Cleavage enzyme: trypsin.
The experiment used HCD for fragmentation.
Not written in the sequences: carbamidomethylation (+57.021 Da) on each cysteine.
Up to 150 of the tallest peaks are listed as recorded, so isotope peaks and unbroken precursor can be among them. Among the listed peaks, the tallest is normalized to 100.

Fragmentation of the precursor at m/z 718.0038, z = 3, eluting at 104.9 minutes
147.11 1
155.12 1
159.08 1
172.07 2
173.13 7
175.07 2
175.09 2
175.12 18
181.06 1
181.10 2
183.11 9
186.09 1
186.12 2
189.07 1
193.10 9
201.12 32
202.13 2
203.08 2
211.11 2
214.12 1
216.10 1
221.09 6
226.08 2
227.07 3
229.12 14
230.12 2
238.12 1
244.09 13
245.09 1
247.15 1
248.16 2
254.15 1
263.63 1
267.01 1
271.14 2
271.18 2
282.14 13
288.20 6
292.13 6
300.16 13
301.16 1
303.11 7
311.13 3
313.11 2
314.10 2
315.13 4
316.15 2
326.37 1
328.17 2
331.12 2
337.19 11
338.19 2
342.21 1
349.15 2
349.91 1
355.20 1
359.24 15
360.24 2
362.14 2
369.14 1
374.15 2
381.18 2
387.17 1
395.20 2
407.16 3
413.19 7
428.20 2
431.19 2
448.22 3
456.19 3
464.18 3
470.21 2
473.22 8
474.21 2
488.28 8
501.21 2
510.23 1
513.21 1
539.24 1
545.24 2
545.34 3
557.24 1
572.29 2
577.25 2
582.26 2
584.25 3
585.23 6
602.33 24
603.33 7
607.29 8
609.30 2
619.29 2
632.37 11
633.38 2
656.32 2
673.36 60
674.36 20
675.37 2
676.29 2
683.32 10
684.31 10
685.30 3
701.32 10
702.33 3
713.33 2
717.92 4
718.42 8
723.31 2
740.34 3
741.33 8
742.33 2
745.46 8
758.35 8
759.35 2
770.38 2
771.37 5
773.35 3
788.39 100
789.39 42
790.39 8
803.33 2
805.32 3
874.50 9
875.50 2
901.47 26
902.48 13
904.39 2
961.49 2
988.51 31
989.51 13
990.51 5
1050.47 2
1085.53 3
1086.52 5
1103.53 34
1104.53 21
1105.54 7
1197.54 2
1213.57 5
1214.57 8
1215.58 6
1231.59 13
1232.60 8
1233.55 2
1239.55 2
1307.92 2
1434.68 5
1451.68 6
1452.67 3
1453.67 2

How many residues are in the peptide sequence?
Length: 20 residues.

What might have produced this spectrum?
* EVAMGNVGYQDSLDANEAIR | 99%

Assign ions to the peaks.
y7+ 788.39; y6+ 673.36; y7+ iso1 789.39; y10+ 1103.53; a2+ 201.12; y9+ 988.51; y8+ 901.47; y10+ iso1 1104.53; y6+ iso1 674.36; y1+ 175.12; y3+ 359.24; b2+ 229.12; b3-H2O+ 282.14; y9+ iso1 989.51; y11+ 1231.59; b3+ 300.16; y8+ iso1 902.48; internal-QD 244.09; y6++ 337.19; b7+ 701.32; b7-H2O+ 683.32; internal-GY-CO 193.10; y7+ iso2 790.39; b8-NH3+ 741.33; b8+ 758.35; y11-NH3+ 1214.57; y4+ 488.28; y11+ iso1 1232.60; y11-H2O++ 607.29; internal-MGN 303.11; y10+ iso2 1105.54; b4-H2O+ 413.19; y2+ 288.20; y13+ 1451.68; internal-YQ 292.13; y11-NH3+ iso1 1215.58; b6-NH3+ 585.23; internal-GY 221.09; y7-NH3+ 771.37; y9+ iso2 990.51; y11-H2O+ 1213.57; internal-ANE 315.13; b6-H2O+ 584.25; y10-H2O+ 1085.53; b8-H2O+ 740.34; internal-YQD 407.16; internal-VGYQ 448.22; y13+ iso1 1452.67; internal-GYQD 464.18; internal-AMGN 374.15; b9-NH3+ 904.39; y3+ iso1 360.24; internal-GNV 271.14; y13+ iso2 1453.67; internal-DSL 316.15; y7-H2O+ 770.38; b2-H2O+ 211.11; y6+ iso2 675.37; b5-H2O+ 470.21; b8-NH3+ iso1 742.33; internal-AM 203.08; y2-NH3+ 271.18; internal-GYQ 349.15; b2+ iso1 230.12; internal-QDS 331.12; internal-GN 172.07; a2+ iso1 202.13; internal-NV-CO 186.12; internal-QDS-H2O 313.11; internal-AM-CO 175.09; b8+ iso1 759.35; internal-QD-CO 216.10; internal-QD iso1 245.09; y3-NH3+ 342.21; internal-MG 189.07; b3+ iso1 301.16; internal-AN 186.09; internal-NV 214.12

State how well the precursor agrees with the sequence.
m/z (calc) = 718.0040; error = -0.3 ppm.

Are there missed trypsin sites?
No missed sites.